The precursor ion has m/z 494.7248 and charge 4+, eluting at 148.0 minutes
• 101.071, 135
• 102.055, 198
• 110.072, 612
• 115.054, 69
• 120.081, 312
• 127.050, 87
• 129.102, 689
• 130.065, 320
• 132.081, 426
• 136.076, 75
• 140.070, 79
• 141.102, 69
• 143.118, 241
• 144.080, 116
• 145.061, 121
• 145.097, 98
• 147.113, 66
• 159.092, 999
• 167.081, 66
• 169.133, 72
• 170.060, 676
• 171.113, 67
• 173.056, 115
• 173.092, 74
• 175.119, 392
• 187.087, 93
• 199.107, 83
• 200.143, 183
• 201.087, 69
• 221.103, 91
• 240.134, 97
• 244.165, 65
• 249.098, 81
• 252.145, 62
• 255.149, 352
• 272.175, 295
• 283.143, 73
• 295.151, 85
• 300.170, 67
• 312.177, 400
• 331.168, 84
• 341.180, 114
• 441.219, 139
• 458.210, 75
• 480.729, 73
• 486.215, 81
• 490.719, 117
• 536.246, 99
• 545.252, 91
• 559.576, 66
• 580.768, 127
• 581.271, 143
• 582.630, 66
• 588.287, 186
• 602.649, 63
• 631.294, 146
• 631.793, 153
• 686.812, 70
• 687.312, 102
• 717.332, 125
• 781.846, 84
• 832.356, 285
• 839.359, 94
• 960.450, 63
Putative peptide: WLDGN(+0.98)QTAEKDEFEHR (0.90) / WLDGNQ(+0.98)TAEKDEFEHR (0.10)
Localization is not certain.
Modifications: deamidation on N5 | Molecular formula: C85H122N24O31 | Monoisotopic mass: 1974.8708 Da | Precursor error: -0.3 ppm | Measured neutral mass: 1974.870 Da | Residues whose order the peaks leave open: W1-L2, D3-Q6
Fragment assignments under the best match:
ion	m/z
immonium Q	101.07
immonium E	102.06
immonium H	110.07
immonium F	120.08
int. DG-CO	145.06
int. TA-CO	145.10
immonium W	159.09
int. DG	173.06
int. TA	173.09
y1	175.12
int. AE	201.09
a2	272.18
y2-NH3	295.15
b2	300.17
y2	312.18
y3	441.22
y7²⁺	480.73
y8-H2O²⁺	536.25
y8²⁺	545.25
y14³⁺	559.58
y9²⁺	580.77
y9²⁺ isotope	581.27
y4	588.29
y10²⁺	631.29
y10²⁺ isotope	631.79
y11-NH3²⁺	686.81
y11-NH3²⁺ isotope	687.31
y5	717.33
y6	832.36
y7	960.45

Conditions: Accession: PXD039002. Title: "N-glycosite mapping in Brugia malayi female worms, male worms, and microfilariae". Derived from Brugia malayi. Experimental condition: material: whole worms; time: adult male; treatment: PNGase F deglycosylation in 18O water; extract: total tryptic peptides (no enrichment). Digestion protease: trypsin. The spectra were recorded on Q Exactive.